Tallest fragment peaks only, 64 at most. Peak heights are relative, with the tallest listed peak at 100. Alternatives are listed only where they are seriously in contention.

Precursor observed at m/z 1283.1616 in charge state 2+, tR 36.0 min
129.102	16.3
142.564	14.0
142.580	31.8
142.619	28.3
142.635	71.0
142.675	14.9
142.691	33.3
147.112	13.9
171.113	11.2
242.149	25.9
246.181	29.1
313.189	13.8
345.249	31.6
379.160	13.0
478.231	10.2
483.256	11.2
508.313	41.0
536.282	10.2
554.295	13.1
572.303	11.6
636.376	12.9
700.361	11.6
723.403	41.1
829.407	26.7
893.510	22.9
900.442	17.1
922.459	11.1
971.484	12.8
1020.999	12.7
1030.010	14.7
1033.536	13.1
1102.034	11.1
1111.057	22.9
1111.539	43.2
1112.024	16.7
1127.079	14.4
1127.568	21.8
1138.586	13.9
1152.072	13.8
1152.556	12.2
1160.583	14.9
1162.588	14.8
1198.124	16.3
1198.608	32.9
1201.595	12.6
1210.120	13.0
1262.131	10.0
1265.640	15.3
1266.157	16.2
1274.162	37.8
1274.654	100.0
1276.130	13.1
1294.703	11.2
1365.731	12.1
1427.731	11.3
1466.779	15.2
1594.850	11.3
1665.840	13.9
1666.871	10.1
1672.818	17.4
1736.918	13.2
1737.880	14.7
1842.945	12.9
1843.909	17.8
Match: GIAASTAQEAAQTARNMGLSQYVVK, probability 99%
Chemical formula: C108H181N33O37S
Explained intensity: 62%
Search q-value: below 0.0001
Neutral mass: 2564.309 Da
Stretches of unproven order: G1-I2, S5-A7, N16-M17, G18-L19
Annotated peaks:
* 1274.654 = precursor-NH3++
* 723.403 = y6+
* 508.313 = y4+
* 1274.162 = precursor-H2O++
* 345.249 = y3+
* 246.181 = y2+
* 829.407 = b9+
* 242.149 = b3+
* 1111.057 = b22++
* 893.510 = y8+
* 1672.818 = b17+
* 900.442 = b10+
* 1198.124 = y23++
* 129.102 = y1-H2O+
* 1466.779 = y13+
* 1160.583 = b23++
* 1162.588 = y22++
* 1127.079 = y21++
* 147.112 = y1+
* 1138.586 = y10+
* 313.189 = b4+
* 1152.072 = b23-NH3++
* 1736.918 = y16+
* 554.295 = b7-H2O+
* 379.160 = internal SQY
* 1210.120 = b24++
* 636.376 = y5+
* 1842.945 = b19+
* 971.484 = b11+
* 1020.999 = b21-NH3++
* 1201.595 = b24-NH3++
* 1365.731 = y12+
* 572.303 = b7+
* 700.361 = b8+
* 1427.731 = b15+
* 1594.850 = y14+
* 483.256 = b6-H2O+
* 171.113 = b2+
* 1294.703 = y11+
* 1102.034 = b22-H2O++
* 478.231 = internal SQYV

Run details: Origin (species): Akkermansia muciniphila ATCC BAA-835. Sample details: strain: MucT (ATCC BAA-835); material: cells; medium: basal medium; treatment: vehicle control; time: 21 h. Proteins were digested with trypsin. How were the spectra acquired? On Orbitrap Exploris 480, using HCD.